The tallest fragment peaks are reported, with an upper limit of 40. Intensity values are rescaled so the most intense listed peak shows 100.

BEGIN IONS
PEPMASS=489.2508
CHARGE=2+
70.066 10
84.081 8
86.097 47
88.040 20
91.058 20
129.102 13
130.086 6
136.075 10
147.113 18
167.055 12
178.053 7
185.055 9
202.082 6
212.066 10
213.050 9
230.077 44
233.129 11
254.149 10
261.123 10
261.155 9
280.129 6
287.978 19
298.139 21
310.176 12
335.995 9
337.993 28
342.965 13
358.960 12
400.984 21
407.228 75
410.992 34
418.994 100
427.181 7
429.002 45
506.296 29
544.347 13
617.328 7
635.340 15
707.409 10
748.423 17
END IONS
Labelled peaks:
- 70.066: imm P
- 84.081: imm K-NH3
- 86.097: imm L/I
- 88.040: a1
- 129.102: y1-H2O
- 130.086: y1-NH3
- 136.075: imm Y
- 147.113: y1
- 202.082: a2
- 212.066: b2-H2O
- 213.050: b2-NH3
- 230.077: b2
- 233.129: internal PY-CO
- 261.123: internal PY
- 310.176: y2
- 407.228: y3
- 506.296: y4
- 617.328: y5-H2O
- 635.340: y5
- 748.423: y6
Rank 1: DNLEVPYK
Est. probability: 99%
Theoretical neutral mass: 976.4866 Da
Matched intensity: 48%
Cleavages seen: 6 of 7
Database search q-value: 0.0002
Observed mass: 976.487 Da

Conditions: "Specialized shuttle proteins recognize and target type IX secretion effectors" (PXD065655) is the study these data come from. The sample is from Flavobacterium johnsoniae. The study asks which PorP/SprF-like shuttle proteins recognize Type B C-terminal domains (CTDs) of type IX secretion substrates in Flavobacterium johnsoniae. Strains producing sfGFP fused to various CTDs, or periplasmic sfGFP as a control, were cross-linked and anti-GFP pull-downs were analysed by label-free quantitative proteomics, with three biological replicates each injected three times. Sample conditions: strain: CJ1827 (streptomycin-resistant derivative of ATCC 17061); material: cell lysate; medium: Casitone Yeast Extract (CYE); extract: anti-GFP co-immunoprecipitation after DSSO cross-linking. The enzyme used for digestion was trypsin. The data come from Q Exactive Plus. Peaks come from MaxQuant's processed lists, in which most multiply charged fragments are given as 1+.